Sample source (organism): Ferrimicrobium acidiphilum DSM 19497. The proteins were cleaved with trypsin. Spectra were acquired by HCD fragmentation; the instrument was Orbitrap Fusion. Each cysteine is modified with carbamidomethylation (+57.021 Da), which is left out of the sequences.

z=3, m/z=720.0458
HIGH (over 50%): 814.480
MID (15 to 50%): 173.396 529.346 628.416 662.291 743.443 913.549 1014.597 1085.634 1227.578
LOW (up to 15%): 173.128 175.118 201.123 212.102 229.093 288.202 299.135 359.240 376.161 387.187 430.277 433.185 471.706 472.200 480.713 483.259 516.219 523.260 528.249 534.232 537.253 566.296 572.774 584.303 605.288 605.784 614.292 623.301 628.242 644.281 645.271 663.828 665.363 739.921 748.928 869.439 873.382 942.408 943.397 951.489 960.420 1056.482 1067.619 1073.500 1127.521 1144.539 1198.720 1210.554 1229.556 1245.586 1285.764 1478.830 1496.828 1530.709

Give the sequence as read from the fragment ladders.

The precursor at m/z 720.0458, charge 3+, has a neutral mass of 2157.116 Da.

The y series is read from the C-terminus and starts from water plus a proton (19.018):
y1 175.118: +156.100 = R
y2 288.202: +113.084 = L/I
y3 359.240: +71.038 = A
y4 430.277: +71.037 = A
y5 529.346: +99.069 = V
y6 628.416: +99.070 = V
y7 743.443: +115.027 = D
y8 814.480: +71.037 = A
y9 913.549: +99.069 = V
y10 1014.597: +101.048 = T
y11 1085.634: +71.037 = A
y12 1198.720: +113.086 = L/I
y13 1285.764: +87.044 = S
Last y ion to MH+: 872.36 = an unassigned stretch

The b ions, taken from the N-terminus, build up from a proton (1.007):
b2 229.093: +228.086 = a gap that may be M + P, or N + N (this step gives no order)
b3 376.161: +147.068 = F
b4 433.185: +57.024 = G
b5 534.232: +101.047 = T
b6 662.291: +128.059 = Q
b8 873.382: +211.091 = a gap that may be N + P (this step gives no order)
b9 960.420: +87.038 = S
b10 1073.500: +113.080 = L/I
b11 1144.539: +71.039 = A
b12 1245.586: +101.047 = T
b ion 1530.709: +285.123 = an unassigned stretch

That gives [gap 228.086]FGTQ[gap 211.091]SLATVADVVAALR; these steps do not settle the rest. Each L may be isoleucine.

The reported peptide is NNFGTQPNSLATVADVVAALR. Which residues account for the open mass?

NN accounts for the 228.086 gap (calc. 228.086).
PN accounts for the 211.091 gap (calc. 211.096).
The whole peptide comes to 2157.118 Da, against 2157.116 measured.

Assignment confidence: 99%
Peak annotations:
175.12 y1
288.20 y2
359.24 y3
430.28 y4
529.35 y5
628.42 y6
743.44 y7
814.48 y8
913.55 y9
1014.60 y10
1085.63 y11
1198.72 y12
1285.76 y13
748.93 y15++
229.09 b2
376.16 b3
433.19 b4
534.23 b5
662.29 b6
873.38 b8
960.42 b9
1073.50 b10
1144.54 b11
1245.59 b12
1530.71 b15
1067.62 y11-H2O
1478.83 y15-H2O
739.92 y15-H2O++
516.22 b5-H2O
644.28 b6-H2O
645.27 b6-NH3
942.41 b9-H2O
943.40 b9-NH3
1056.48 b10-NH3
1127.52 b11-NH3
1227.58 b12-H2O
173.13 int SL-CO
201.12 int SL
212.10 int PN
299.14 int PNS
387.19 int TVAD
483.26 int PNSLA
584.30 int PNSLAT